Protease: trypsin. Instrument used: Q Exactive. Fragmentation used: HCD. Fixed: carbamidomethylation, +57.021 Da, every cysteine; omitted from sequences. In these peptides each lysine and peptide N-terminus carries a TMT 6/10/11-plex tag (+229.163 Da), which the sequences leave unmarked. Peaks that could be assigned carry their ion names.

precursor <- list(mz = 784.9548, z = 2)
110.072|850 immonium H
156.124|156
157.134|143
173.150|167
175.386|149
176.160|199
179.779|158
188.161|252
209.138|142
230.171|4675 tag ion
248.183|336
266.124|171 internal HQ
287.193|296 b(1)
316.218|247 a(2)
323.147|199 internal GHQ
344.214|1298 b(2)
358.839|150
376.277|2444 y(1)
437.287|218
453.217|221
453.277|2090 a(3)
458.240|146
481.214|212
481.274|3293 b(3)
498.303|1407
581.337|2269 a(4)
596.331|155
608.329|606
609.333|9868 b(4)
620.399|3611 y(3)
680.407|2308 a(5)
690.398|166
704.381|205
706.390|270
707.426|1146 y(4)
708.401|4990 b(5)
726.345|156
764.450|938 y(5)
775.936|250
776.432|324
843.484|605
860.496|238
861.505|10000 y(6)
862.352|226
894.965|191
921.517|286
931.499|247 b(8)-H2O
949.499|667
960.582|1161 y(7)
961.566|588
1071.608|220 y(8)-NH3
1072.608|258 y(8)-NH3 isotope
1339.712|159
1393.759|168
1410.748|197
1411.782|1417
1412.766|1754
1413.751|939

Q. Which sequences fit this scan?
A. GGHQVPGSPFK (very strong)

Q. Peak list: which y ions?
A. y1, y3, y4, y5, y6 and y7.